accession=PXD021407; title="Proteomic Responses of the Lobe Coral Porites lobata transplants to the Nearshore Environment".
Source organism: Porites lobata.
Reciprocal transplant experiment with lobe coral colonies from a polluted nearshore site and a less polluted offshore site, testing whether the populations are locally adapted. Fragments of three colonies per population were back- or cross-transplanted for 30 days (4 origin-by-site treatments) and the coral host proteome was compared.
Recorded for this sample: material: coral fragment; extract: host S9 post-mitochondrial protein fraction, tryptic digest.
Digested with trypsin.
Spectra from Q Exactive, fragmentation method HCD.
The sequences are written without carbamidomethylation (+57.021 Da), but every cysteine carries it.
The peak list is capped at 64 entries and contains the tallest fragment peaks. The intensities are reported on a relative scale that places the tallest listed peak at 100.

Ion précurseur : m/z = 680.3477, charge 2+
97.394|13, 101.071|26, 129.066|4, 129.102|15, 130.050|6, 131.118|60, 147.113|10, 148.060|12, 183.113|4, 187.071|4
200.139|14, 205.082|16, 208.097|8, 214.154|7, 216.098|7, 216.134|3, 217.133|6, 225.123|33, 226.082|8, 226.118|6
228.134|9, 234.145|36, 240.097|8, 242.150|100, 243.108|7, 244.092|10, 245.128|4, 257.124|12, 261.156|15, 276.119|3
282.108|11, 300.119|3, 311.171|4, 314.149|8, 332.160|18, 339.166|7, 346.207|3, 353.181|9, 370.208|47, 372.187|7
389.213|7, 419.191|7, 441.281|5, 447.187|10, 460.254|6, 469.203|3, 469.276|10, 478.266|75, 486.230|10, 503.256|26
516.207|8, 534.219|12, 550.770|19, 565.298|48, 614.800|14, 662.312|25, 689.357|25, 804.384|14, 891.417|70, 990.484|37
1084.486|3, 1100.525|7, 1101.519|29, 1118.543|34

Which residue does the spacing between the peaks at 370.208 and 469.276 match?
The spacing of 99.068 matches valine (V), whose residue mass is 99.068.

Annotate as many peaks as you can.
147.113 -> y(1), 261.156 -> y(2), 389.213 -> y(3), 503.256 -> y(4), 689.357 -> y(6), 804.384 -> y(7), 891.417 -> y(8), 990.484 -> y(9), 1118.543 -> y(10), 242.150 -> b(2), 370.208 -> b(3), 469.276 -> b(4), 129.102 -> y(1)-H2O, 372.187 -> y(3)-NH3, 486.230 -> y(4)-NH3, 1100.525 -> y(10)-H2O, 1101.519 -> y(10)-NH3, 550.770 -> y(10)-H2O^2, 614.800 -> y(11)-H2O^2, 225.123 -> b(2)-NH3, 353.181 -> b(3)-NH3, 214.154 -> a(2), 441.281 -> a(4), 200.139 -> int. QV-CO, 228.134 -> int. QV, 243.108 -> int. NQ, 257.124 -> int. QQ, 101.071 -> imm. Q

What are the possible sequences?
LQQVSDSVNQNK
Probability correct: 0.99

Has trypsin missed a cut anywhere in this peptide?
No site was missed.

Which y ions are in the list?
y1, y2, y3, y4, y6, y7, y8, y9 and y10.

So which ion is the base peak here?
The signal at m/z 242.150 is annotated b(2): the first 2 residues (LQ), charge 1+.

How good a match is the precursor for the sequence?
The computed m/z is 680.3468; the error is therefore +1.4 ppm.